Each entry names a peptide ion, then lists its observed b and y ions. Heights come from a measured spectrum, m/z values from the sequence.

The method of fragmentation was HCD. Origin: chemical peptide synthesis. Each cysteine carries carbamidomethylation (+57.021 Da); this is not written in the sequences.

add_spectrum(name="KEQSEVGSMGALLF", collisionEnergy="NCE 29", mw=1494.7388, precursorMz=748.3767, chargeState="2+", mz=[166.086, 258.145, 279.170, 386.203, 392.254, 423.204, 473.235, 488.724, 517.235, 520.313, 552.753, 602.278, 609.295, 651.353, 665.837, 701.346, 758.368, 795.407, 845.400, 894.475, 976.440, 1033.462, 1104.499, 1217.583, 1330.667], height=[22.0, 2.0, 89.0, 7.0, 5.0, 2.0, 4.0, 3.0, 66.0, 2.0, 69.0, 16.0, 36.0, 3.0, 10.0, 28.0, 7.0, 3.0, 11.0, 2.0, 13.0, 16.0, 100.0, 89.0, 4.0], label=["y1", "b2", "y2", "b3", "y3", "b8^2+", "b4", "b9^2+", "b10^2+", "y5", "b11^2+", "b5", "b12^2+", "y6", "b13^2+", "b6", "b7", "y8", "b8", "y9", "b9", "b10", "b11", "b12", "b13"])

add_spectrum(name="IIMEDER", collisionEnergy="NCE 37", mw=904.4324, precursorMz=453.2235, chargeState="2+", mz=[175.119, 227.175, 304.162, 419.188, 548.231, 679.272, 792.356], height=[30.0, 9.0, 100.0, 11.0, 12.0, 67.0, 18.0], label=["y1", "b2", "y2", "y3", "y4", "y5", "y6"])

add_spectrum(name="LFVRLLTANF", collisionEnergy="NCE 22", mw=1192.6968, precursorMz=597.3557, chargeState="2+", mz=[166.086, 261.160, 280.129, 351.166, 360.228, 371.752, 422.276, 452.214, 457.795, 467.279, 514.816, 516.329, 540.814, 565.298, 629.413, 678.382, 742.497, 834.483, 843.545, 914.582, 933.552, 1028.625, 1080.620], height=[51.0, 38.0, 96.0, 27.0, 4.0, 1.0, 9.0, 59.0, 12.0, 1.0, 65.0, 10.0, 2.0, 6.0, 11.0, 4.0, 100.0, 7.0, 41.0, 77.0, 25.0, 42.0, 3.0], label=["y1", "b2", "y2", "y3", "b3", "b6^2+", "b7^2+", "y4", "b8^2+", "y8^2+", "b9^2+", "b4", "y9^2+", "y5", "b5", "y6", "b6", "y7", "b7", "b8", "y8", "b9", "y9"])

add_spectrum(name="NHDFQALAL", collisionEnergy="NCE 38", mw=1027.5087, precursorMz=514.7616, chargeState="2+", mz=[132.102, 203.139, 252.109, 316.223, 321.635, 357.154, 367.136, 514.204, 642.263, 713.300, 826.384], height=[56.0, 48.0, 43.0, 1.0, 16.0, 5.0, 47.0, 39.0, 64.0, 100.0, 9.0], label=["y1", "y2", "b2", "y3", "b5^2+", "b6^2+", "b3", "b4", "b5", "b6", "b7"])

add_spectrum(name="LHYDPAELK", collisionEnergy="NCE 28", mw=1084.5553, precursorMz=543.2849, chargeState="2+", mz=[147.113, 251.150, 260.197, 413.690, 414.214, 486.743, 529.241, 557.329, 672.356, 697.330, 826.373, 835.420, 939.457, 972.479], height=[12.0, 93.0, 23.0, 1.0, 13.0, 96.0, 23.0, 66.0, 14.0, 4.0, 21.0, 100.0, 8.0, 3.0], label=["y1", "b2", "y2", "b7^2+", "b3", "y8^2+", "b4", "y5", "y6", "b6", "b7", "y7", "b8", "y8"])

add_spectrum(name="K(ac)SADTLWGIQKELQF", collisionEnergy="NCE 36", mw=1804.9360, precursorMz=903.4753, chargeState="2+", mz=[166.086, 258.145, 294.145, 329.182, 444.209, 545.257, 658.341, 664.366, 792.425, 844.420, 901.441, 905.509, 962.531, 1014.525, 1142.584, 1148.610, 1399.722], height=[23.0, 100.0, 29.0, 84.0, 70.0, 27.0, 24.0, 64.0, 27.0, 21.0, 24.0, 6.0, 31.0, 8.0, 23.0, 23.0, 13.0], label=["y1", "b2", "y2", "b3", "b4", "b5", "b6", "y5", "y6", "b7", "b8", "y7", "y8", "b9", "b10", "y9", "b12"])

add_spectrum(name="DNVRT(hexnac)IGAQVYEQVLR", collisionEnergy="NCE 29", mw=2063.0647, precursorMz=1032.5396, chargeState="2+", mz=[175.119, 230.077, 288.203, 387.271, 485.247, 515.330, 807.436, 868.471, 902.458, 918.005, 975.026, 1162.621, 1275.706, 1549.749, 1579.833, 1889.960], height=[17.0, 2.0, 1.0, 1.0, 6.0, 17.0, 1.0, 2.0, 2.0, 4.0, 100.0, 5.0, 3.0, 6.0, 2.0, 1.0], label=["y1", "b2", "y2", "y3", "b4", "y4", "y6", "y13^2+", "b6", "y14^2+", "y15^2+", "y10", "y11", "b12", "y12", "b15"])

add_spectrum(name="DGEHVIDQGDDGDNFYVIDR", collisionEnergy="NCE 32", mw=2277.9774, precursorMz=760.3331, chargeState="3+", mz=[173.056, 175.119, 290.146, 403.230, 439.157, 476.212, 502.298, 538.226, 651.310, 665.362, 766.337, 807.819, 812.430, 894.395, 926.473, 951.417, 1041.500, 1066.444, 1082.483, 1098.521, 1213.548, 1353.519], height=[8.0, 40.0, 25.0, 57.0, 23.0, 4.0, 73.0, 55.0, 44.0, 100.0, 30.0, 9.0, 36.0, 18.0, 24.0, 6.0, 14.0, 10.0, 4.0, 14.0, 4.0, 5.0], label=["b2", "y1", "y2", "y3", "b4", "b9^2+", "y4", "b5", "b6", "y5", "b7", "b15^2+", "y6", "b8", "y7", "b9", "y8", "b10", "y19^2+", "y9", "y10", "b13"])